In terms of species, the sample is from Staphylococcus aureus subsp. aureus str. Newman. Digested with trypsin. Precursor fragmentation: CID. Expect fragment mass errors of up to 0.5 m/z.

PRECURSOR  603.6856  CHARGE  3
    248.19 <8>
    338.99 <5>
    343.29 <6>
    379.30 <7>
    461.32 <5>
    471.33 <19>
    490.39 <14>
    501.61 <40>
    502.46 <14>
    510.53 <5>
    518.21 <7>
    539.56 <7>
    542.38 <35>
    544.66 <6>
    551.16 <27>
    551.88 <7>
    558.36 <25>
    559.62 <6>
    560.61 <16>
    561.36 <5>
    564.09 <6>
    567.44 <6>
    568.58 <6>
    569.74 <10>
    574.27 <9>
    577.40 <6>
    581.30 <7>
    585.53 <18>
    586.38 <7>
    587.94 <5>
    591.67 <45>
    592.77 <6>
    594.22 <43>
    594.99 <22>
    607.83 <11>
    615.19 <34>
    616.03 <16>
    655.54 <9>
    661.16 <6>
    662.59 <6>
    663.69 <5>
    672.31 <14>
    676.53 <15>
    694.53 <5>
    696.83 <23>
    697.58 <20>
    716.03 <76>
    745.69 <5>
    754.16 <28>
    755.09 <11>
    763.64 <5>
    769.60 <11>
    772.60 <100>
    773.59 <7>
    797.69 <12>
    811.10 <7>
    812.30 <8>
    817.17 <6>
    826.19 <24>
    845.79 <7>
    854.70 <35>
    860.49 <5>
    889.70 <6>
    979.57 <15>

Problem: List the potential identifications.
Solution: {"EK[Label:13C(6)15N(2)]LSEVK[Label:13C(6)15N(2)]PLNIAQASR[Label:13C(6)15N(4)]": "99%"}

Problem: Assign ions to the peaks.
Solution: 248.19 [b_2-H2O], 343.29 [y_3], 379.30 [b_3], 471.33 [y_4], 490.39 [y_9++], 542.38 [y_5], 558.36 [y_10++], 577.40 [b_5-H2O], 607.83 [y_11++], 655.54 [y_6], 672.31 [y_12++], 676.53 [b_6-H2O], 694.53 [b_6], 716.03 [y_13++], 769.60 [b_14++ or y_7], 772.60 [y_14++], 979.57 [y_9]

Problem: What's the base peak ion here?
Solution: At m/z 772.60 the ion is y_14++, which denotes the last 14 residues (LSEVKPLNIAQASR), charge 2+.

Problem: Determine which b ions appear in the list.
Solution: b3 and b6.

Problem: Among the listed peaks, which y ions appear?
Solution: y3, y4, y5, y6, y9, y10, y11, y12, y13 and y14.

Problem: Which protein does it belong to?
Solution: tRNA uridine 5-carboxymethylaminomethyl modification enzyme MnmG (mnmG, A6QKK1), residues 584 to 599.